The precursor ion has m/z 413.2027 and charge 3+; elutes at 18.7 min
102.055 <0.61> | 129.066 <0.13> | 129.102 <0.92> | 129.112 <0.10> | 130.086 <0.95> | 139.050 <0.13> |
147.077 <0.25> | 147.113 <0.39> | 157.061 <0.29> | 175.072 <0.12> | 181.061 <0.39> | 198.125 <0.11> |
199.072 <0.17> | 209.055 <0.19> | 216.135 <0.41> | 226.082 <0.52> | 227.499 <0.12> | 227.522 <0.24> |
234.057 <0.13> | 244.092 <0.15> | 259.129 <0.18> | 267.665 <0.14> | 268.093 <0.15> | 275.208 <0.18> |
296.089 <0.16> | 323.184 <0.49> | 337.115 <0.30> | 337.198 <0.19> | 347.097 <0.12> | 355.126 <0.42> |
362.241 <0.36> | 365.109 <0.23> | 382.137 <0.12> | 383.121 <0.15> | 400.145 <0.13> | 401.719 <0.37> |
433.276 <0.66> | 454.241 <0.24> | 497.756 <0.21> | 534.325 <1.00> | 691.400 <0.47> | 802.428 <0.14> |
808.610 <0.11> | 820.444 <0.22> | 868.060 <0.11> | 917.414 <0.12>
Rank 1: ENSSE(+14.02)E(+14.02)TASKK
Conf.: highly likely, 90%
Elemental formula: C49H84N14O23
Intensity explained: 63%
Bond coverage: 8 of 10
Precursor neutral mass: 1236.586 Da
Order taken from the database: E1-N2
Peak labels: 147.113 = y1, 275.208 = y2, 362.241 = y3, 433.276 = y4, 534.325 = y5, 267.665 = y5^2+, 820.444 = y7, 454.241 = y8^2+, 497.756 = y9^2+, 244.092 = b2, 129.102 = y1-H2O, 130.086 = y1-NH3, 802.428 = y7-H2O, 401.719 = y7-H2O^2+, 226.082 = b2-H2O, 400.145 = b4-H2O, 102.055 = a1, 147.077 = SS-CO internal, 157.061 = SS-H2O internal, 175.072 = SS internal, 198.125 = SK-H2O internal, 216.135 = SK internal

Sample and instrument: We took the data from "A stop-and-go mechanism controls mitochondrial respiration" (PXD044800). Sample species: Saccharomyces cerevisiae. Conditions of this sample: material: mitochondria. Cleavage enzyme: trypsin. For these measurements the instrument was Orbitrap Exploris 480.